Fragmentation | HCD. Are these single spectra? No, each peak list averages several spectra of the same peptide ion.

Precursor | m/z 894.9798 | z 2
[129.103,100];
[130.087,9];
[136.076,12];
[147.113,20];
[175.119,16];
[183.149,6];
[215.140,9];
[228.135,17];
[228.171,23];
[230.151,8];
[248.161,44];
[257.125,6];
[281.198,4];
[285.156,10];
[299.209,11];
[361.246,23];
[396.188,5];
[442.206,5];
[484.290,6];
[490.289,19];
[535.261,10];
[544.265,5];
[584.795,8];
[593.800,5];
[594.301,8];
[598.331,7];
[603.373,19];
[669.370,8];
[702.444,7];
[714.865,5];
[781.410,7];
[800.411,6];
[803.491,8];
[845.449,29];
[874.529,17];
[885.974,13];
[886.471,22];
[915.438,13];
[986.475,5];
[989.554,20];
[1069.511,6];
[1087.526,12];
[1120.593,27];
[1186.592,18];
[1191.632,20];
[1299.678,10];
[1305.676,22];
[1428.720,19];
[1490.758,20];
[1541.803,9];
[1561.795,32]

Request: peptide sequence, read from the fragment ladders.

The precursor at m/z 894.9798 with charge 2+ has a neutral mass of 1787.945 Da.

With water plus a proton (19.018) as the starting point, the y ladder from the C-terminus reads:
y1 147.113: +128.095 = K
y2 248.161: +101.048 = T
y3 361.246: +113.085 = L/I
y4 490.289: +129.043 = E
y5 603.373: +113.084 = L/I
y6 702.444: +99.071 = V
y7 803.491: +101.047 = T
y8 874.529: +71.038 = A
y9 989.554: +115.025 = D
y10 1120.593: +131.039 = M
y11 1191.632: +71.039 = A
y12 1305.676: +114.044 = N
y14 1490.758: +185.082 = a gap that may be A + N, or G + Q (this step gives no order)
y15 1561.795: +71.037 = A
Delta (MH+ - last y): 227.16 = a gap that may be A + R, or K + V (this step gives no order)

Start at 1.007 (a proton) and follow the b series from the N-terminus:
b2 228.171: +227.164 = a gap that may be K + V (this step gives no order)
b3 299.209: +71.038 = A
b5 484.290: +185.081 = a gap that may be A + N, or G + Q (this step gives no order)
b6 598.331: +114.041 = N
b7 669.370: +71.039 = A
b8 800.411: +131.041 = M
b9 915.438: +115.027 = D
b10 986.475: +71.037 = A
b11 1087.526: +101.051 = T
b12 1186.592: +99.066 = V
b13 1299.678: +113.086 = L/I
b14 1428.720: +129.042 = E
b15 1541.803: +113.083 = L/I
Last b ion to whole peptide (MH+, less water): 229.14 = a gap that may be K + T (this step gives no order)

Partial sequence: {227.164}A{185.081}NAMDATVLELTK. L = Leu or Ile.

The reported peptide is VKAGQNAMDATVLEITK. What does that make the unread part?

The gap of 227.164 is VK, calculated 227.163.
The gap of 185.081 is GQ, calculated 185.080.
Total: 1787.945 Da calculated, 1787.945 Da from the precursor.

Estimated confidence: secure
Identified fragments: 129.10 y1-H2O | 130.09 y1-NH3 | 147.11 y1 | 215.14 internal IT | 228.17 b2 | 230.15 y2-H2O | 248.16 y2 | 257.13 internal AGQ | 281.20 b3-H2O | 299.21 b3 | 361.25 y3 | 484.29 b5 | 490.29 y4 | 535.26 b11-H2O++ | 544.27 b11++ | 584.80 b12-H2O++ | 593.80 b12++ | 598.33 b6 | 603.37 y5 | 669.37 b7 | 702.44 y6 | 714.87 b14++ | 800.41 b8 | 803.49 y7 | 845.45 y16++ | 874.53 y8 | 885.97 prec-H2O++ | 886.47 prec-NH3++ | 915.44 b9 | 986.48 b10 | 989.55 y9 | 1069.51 b11-H2O | 1087.53 b11 | 1120.59 y10 | 1186.59 b12 | 1191.63 y11 | 1299.68 b13 | 1305.68 y12 | 1428.72 b14 | 1490.76 y14 | 1541.80 b15 | 1561.80 y15